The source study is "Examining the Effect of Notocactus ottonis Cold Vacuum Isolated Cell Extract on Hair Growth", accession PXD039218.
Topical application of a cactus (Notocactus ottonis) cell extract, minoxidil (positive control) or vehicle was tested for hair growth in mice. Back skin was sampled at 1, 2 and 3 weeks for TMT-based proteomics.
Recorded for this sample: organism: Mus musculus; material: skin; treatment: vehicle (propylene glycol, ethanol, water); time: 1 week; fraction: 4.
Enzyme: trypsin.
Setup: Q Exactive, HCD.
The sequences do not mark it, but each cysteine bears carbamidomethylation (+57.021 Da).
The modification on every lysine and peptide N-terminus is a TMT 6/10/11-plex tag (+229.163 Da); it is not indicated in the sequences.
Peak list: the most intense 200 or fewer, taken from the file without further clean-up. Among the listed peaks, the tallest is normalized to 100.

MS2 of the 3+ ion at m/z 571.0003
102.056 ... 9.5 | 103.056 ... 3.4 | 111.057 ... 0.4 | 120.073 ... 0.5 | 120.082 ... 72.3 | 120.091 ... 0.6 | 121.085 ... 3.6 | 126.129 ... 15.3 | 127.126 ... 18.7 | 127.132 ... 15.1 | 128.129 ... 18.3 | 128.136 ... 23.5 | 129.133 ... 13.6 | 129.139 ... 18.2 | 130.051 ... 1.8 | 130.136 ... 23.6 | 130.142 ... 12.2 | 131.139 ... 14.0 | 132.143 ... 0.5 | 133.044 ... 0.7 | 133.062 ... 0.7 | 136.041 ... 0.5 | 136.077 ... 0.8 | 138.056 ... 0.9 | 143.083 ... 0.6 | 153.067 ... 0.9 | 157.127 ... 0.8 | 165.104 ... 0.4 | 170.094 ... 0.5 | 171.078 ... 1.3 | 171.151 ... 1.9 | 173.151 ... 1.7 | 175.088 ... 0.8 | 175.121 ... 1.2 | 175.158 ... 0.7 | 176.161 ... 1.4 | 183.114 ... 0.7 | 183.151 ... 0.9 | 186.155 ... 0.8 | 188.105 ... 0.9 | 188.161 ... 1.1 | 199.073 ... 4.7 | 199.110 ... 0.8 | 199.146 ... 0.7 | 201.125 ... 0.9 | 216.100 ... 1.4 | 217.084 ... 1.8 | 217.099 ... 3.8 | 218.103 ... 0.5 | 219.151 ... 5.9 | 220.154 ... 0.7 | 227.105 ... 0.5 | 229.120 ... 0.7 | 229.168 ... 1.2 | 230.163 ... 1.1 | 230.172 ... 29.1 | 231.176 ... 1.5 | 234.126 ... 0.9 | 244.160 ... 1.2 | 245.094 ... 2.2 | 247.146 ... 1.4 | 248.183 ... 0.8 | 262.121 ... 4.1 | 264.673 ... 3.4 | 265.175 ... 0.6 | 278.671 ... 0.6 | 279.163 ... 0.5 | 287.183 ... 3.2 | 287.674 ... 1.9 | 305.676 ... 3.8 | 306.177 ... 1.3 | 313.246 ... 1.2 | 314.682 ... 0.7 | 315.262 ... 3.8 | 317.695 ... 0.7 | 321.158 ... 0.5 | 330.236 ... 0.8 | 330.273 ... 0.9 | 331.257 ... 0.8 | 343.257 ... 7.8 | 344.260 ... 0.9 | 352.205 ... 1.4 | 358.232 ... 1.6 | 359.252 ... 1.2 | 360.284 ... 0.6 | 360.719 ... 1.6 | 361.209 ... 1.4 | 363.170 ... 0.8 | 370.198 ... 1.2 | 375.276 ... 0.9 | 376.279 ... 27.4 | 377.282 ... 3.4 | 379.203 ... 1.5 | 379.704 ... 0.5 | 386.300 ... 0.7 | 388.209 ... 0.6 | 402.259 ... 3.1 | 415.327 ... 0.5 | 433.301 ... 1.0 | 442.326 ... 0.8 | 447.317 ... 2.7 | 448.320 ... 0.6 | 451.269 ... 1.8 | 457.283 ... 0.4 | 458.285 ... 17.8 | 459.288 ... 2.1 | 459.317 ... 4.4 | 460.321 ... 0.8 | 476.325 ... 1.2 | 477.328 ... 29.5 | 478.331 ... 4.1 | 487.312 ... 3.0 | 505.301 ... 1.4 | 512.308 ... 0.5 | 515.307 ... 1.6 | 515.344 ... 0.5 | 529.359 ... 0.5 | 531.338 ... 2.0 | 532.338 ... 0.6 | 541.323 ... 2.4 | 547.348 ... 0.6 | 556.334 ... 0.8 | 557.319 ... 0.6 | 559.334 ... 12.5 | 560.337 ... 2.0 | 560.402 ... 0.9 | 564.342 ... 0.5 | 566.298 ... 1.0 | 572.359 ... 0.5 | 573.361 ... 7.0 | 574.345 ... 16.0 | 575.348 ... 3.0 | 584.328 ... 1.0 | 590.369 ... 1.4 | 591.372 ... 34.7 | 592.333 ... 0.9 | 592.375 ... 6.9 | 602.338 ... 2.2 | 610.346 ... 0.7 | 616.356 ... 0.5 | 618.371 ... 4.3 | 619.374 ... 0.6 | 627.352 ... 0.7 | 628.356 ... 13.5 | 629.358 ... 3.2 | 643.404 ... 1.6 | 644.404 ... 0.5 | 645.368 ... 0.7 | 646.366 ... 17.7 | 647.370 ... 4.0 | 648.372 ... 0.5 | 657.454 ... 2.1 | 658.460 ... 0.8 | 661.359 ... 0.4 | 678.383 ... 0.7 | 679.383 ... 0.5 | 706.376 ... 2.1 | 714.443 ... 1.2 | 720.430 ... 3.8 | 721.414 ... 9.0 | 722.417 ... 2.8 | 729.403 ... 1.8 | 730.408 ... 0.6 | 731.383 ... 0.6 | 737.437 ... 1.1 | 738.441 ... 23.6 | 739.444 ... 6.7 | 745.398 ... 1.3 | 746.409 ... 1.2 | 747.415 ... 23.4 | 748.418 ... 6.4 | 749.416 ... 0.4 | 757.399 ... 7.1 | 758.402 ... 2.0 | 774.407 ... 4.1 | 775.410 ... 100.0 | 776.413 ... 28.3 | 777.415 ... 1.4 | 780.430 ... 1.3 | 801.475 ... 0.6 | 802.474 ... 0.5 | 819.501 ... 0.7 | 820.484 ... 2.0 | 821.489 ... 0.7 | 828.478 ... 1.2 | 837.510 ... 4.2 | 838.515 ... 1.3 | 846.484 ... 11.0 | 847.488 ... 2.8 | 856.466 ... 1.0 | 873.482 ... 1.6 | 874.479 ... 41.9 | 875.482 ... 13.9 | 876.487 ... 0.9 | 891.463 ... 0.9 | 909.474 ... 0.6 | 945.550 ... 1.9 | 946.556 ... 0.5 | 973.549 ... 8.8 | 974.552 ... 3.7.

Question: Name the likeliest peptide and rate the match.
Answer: LDTSEVVFNTK - almost certain

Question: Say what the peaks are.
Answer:
102.056	E immonium
120.082	F immonium
121.085	F immonium isotope
126.129	tag reporter
127.126	tag reporter
127.132	tag reporter
128.129	tag reporter
128.136	tag reporter
129.133	tag reporter
129.139	tag reporter
130.136	tag reporter
130.142	tag reporter
131.139	tag reporter
132.143	tag reporter isotope
171.151	internal-VV-28
188.105	internal-NT-28
199.073	internal-DT-18
199.146	internal-VV
201.125	internal-EV-28
216.100	internal-NT
217.084	internal-DT
219.151	internal-VF-28
220.154	internal-VF-28 isotope
229.120	internal-EV
230.163	y_2-18(2+)
230.172	whole tag
231.176	whole tag isotope
234.126	internal-FN-28
247.146	internal-VF
262.121	internal-FN
287.183	y_3-18(2+)
287.674	y_3-17(2+)
315.262	a_1
343.257	b_1
344.260	b_1 isotope
359.252	y_1-17
360.719	y_4-18(2+)
361.209	y_4-17(2+)
363.170	internal-FNT
376.279	y_1
377.282	y_1 isotope
458.285	b_2
459.288	b_2 isotope
459.317	y_2-18
460.321	y_2-18 isotope
477.328	y_2
478.331	y_2 isotope
531.338	a_3
532.338	a_3 isotope
541.323	b_3-18
559.334	b_3
560.337	b_3 isotope
573.361	y_3-18
574.345	y_3-17
575.348	y_3-17 isotope
591.372	y_3
592.375	y_3 isotope
618.371	a_4
619.374	a_4 isotope
627.352	y_9(2+)
628.356	b_4-18
629.358	b_4-18 isotope
646.366	b_4
647.370	b_4 isotope
648.372	b_4 2nd isotope
720.430	y_4-18
721.414	y_4-17
722.417	y_4-17 isotope
738.441	y_4
739.444	y_4 isotope
747.415	a_5
748.418	a_5 isotope
749.416	a_5 2nd isotope
757.399	b_5-18
758.402	b_5-18 isotope
775.410	b_5
776.413	b_5 isotope
777.415	b_5 2nd isotope
819.501	y_5-18
820.484	y_5-17
821.489	y_5-17 isotope
837.510	y_5
838.515	y_5 isotope
846.484	a_6
847.488	a_6 isotope
856.466	b_6-18
874.479	b_6
875.482	b_6 isotope
876.487	b_6 2nd isotope
945.550	a_7
946.556	a_7 isotope
973.549	b_7
974.552	b_7 isotope

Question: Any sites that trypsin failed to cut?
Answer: Missed cleavages: none.

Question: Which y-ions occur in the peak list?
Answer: y1, y2, y3, y4, y5 and y9.

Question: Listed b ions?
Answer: b1, b2, b3, b4, b5, b6 and b7.

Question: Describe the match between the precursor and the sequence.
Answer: Calculated m/z: 570.9941; error: +10.8 ppm.